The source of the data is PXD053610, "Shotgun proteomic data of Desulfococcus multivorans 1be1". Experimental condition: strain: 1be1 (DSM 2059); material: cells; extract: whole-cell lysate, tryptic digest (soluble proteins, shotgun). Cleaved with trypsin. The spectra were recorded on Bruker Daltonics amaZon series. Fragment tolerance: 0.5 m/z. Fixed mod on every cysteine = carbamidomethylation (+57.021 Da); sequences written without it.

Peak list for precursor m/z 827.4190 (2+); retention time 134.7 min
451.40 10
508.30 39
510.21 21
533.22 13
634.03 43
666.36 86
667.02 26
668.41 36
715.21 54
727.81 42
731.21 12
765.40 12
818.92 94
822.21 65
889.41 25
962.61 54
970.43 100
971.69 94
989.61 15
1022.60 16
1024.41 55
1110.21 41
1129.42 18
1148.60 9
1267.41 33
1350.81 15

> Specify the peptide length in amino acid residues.
Peptide length = 16 residues.

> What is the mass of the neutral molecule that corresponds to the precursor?
(m/z − 1.00728) × 2 = 1652.823 Da.

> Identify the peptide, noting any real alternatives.
SLVSNMVTGVSAGFER, 99%

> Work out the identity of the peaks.
451.40: y(3); 508.30: y(4); 666.36: y(6); 727.81: y(14)^2; 731.21: b(7); 765.40: y(7); 822.21: y(8); 889.41: b(9); 970.43: b(10)-18; 1022.60: y(10); 1129.42: b(12)-17; 1267.41: y(12); 1350.81: b(14)

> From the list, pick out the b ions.
b7, b9 and b14.